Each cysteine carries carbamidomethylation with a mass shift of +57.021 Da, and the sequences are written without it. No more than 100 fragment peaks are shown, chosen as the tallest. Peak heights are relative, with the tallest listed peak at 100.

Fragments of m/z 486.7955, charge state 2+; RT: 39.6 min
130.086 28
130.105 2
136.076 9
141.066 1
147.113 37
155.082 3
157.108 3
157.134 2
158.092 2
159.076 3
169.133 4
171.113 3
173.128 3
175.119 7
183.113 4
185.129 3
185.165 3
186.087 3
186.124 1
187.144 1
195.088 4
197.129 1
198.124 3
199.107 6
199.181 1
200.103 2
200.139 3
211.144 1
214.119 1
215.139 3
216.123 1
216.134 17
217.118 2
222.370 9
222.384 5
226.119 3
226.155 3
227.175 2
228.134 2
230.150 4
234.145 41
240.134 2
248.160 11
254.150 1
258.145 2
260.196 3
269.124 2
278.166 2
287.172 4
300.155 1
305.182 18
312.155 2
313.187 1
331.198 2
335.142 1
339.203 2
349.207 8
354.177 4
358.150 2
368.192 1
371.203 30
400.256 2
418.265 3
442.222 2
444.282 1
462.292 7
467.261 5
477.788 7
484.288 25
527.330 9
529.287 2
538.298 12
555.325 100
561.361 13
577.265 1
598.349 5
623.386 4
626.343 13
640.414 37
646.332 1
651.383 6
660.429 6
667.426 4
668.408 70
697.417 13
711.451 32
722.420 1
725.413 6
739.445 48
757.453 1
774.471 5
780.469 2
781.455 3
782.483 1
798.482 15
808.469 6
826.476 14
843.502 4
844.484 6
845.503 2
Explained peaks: 147.113 y1 | 234.145 y2 | 305.182 y3 | 200.103 b2 | 313.187 b3 | 668.408 b6 | 739.445 b7 | 826.476 b8 | 130.086 y1-NH3 | 216.134 y2-H2O | 217.118 y2-NH3 | 287.172 y3-H2O | 651.383 b6-NH3 | 722.420 b7-NH3 | 808.469 b8-H2O | 640.414 a6 | 711.451 a7 | 798.482 a8 | 477.788 precursor-H2O++ | 240.134 internal VAS-H2O | 258.145 internal VAS
Top hit: QALQKVASK
Est. probability: 85%
Other contenders: something unlisted 15%
Modified residues: none | Theoretical neutral mass: 971.5764 Da | Precursor mass error: +0.1 ppm | Share of listed intensity explained: 47% | Bonds covered: 5 of 8 | Neutral mass: 971.576 Da | Residues the ladder does not order: Q1-A2, Q4-V6

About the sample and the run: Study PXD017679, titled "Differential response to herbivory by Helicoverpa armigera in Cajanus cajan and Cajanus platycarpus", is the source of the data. The sample was sourced from Cajanus cajan. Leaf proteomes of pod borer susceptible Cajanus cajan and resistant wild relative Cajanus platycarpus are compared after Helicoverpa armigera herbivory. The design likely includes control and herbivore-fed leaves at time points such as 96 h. The sample: material: leaf. Enzyme: trypsin. Instrument | Q Exactive HF.